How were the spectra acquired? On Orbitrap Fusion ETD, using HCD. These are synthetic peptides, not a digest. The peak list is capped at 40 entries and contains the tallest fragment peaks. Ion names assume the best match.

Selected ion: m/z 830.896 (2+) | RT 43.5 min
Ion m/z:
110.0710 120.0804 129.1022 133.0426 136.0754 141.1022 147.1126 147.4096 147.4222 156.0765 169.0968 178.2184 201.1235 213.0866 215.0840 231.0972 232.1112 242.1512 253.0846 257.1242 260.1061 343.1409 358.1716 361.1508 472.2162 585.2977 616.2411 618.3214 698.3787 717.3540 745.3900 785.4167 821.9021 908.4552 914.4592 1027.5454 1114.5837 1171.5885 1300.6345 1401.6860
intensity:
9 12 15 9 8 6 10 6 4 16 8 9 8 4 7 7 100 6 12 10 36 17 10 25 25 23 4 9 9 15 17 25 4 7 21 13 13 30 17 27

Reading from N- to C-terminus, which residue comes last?
It is histidine (H).

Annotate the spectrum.
- immonium H, 110.0710
- a1, 133.0426
- y1, 156.0765
- internal VT, 201.1235
- internal TE-H2O, 213.0866
- internal TE, 231.0972
- a2, 232.1112
- y2, 257.1242
- b2, 260.1061
- b3-H2O, 343.1409
- y3, 358.1716
- b3, 361.1508
- y4, 472.2162
- y5, 585.2977
- b6-H2O, 616.2411
- y6, 698.3787
- y7, 785.4167
- prec-H2O++, 821.9021
- y8, 914.4592
- y9, 1027.5454
- y10, 1114.5837
- y11, 1171.5885
- y12, 1300.6345
- y13, 1401.6860

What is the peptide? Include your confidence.
C[Carbamidomethyl]VTEGSLESLLNTTH, 99%

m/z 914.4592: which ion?
The identity of the m/z 914.4592 peak is y8: the last 8 residues (ESLLNTTH), charge 1+.